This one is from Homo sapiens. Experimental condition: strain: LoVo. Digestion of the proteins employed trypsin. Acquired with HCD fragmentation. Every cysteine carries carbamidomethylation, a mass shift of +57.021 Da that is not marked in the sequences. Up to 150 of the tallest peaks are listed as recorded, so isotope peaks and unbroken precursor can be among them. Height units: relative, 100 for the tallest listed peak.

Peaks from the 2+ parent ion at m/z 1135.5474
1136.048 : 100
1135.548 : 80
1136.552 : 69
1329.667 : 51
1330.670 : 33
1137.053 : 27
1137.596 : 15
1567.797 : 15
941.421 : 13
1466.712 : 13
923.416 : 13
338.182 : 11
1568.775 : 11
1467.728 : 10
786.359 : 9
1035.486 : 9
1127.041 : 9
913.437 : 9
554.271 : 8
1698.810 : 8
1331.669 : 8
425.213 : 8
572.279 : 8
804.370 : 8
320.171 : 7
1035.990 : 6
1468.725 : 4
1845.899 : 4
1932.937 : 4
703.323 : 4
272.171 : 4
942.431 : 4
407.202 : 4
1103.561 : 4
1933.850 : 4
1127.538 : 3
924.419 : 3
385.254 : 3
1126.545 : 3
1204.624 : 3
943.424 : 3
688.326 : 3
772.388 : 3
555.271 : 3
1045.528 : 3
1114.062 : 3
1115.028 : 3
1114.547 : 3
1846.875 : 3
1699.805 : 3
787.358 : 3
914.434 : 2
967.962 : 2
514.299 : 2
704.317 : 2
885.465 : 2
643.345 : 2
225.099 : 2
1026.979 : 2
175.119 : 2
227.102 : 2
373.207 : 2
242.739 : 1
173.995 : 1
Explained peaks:
- 175.119: y1 +R
- 272.171: y2 +P
- 385.254: y3 +L
- 514.299: y4 +E
- 643.345: y5 +E
- 772.388: y6 +E
- 885.465: y7 +I
- 1103.561: y9 +FA
- 1329.667: y11 +PE
- 1466.712: y12 +H
- 1567.797: y13 +T
- 1698.810: y14 +M
- 1845.899: y15 +F
- 1932.937: y16 +S
- 1035.486: y17(2+) +H
- 338.182: b3 +SIH
- 425.213: b4 +S
- 572.279: b5 +F
- 703.323: b6 +M
- 804.370: b7 +T
- 941.421: b8 +H
- 1026.979: y17-NH3(2+)
- 320.171: b3-H2O
- 407.202: b4-H2O
- 554.271: b5-H2O
- 786.359: b7-H2O
- 923.416: b8-H2O
- 913.437: a8
- 1126.545: precursor-H2O(2+)
- 1127.041: precursor-NH3(2+)
- 1135.548: precursor(2+)
- 225.099: internal-HS
- 227.102: internal-PE
- 555.271: b5-H2O+i
- 787.358: b7-H2O+i
- 914.434: a8+i
- 924.419: b8-H2O+i
- 942.431: b8+i
- 1035.990: y17(2+)+i
- 1127.538: precursor-NH3(2+)+i
- 1136.048: precursor(2+)+i
- 1136.552: precursor(2+)+2i
- 1137.053: precursor(2+)+3i
- 1330.670: y11+i
- 1331.669: y11+2i
- 1699.805: y14+i
Top candidate: SIHSFMTHPEFAIEEELPR (confidence 99%)
Molecular formula: C102H152N26O31S
Calculated monoisotopic mass: 2269.0838 Da
Bond coverage: 15 of 18
From protein: Plasma membrane calcium-transporting ATPase 4 (ATP2B4, P23634)
Residues: 1162-1180
Species: Homo sapiens
Residues the ladder does not order: S1-I2, P9-E10, F11-A12